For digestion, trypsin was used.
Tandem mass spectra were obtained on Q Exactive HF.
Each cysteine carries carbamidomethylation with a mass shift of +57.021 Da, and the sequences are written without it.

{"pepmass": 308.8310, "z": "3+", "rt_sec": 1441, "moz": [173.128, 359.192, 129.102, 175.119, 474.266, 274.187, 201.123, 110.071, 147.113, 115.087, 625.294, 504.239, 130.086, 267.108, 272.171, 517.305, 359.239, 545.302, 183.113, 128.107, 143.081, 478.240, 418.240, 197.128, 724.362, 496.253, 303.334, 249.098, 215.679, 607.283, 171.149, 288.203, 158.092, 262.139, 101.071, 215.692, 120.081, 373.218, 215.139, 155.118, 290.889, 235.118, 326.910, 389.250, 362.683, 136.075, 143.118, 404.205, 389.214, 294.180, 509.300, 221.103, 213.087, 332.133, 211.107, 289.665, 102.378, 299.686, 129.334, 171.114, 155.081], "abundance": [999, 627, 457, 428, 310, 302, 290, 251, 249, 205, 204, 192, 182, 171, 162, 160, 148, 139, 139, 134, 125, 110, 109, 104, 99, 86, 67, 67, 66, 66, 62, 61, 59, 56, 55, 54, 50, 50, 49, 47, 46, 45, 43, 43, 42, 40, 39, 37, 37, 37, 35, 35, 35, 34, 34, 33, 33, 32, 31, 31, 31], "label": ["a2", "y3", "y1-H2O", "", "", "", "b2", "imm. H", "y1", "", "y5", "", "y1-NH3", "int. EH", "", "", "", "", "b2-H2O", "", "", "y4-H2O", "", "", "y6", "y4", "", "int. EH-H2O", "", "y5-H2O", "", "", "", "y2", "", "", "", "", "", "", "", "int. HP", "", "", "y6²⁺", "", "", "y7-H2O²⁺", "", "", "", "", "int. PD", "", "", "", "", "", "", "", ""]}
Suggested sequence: VTVEHPDK
Reliability: very strong, 99%
Not ruled out: none found
Mods: none
Formula: C40H65N11O14
Monoisotopic mass: 923.4712 Da
Bond coverage: 6 of 7
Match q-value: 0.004
From protein: Maltose/maltodextrin-binding periplasmic protein (malE, P0AEX9)
Protein's organism: Escherichia coli
Residues whose order the peaks leave open: V1-T2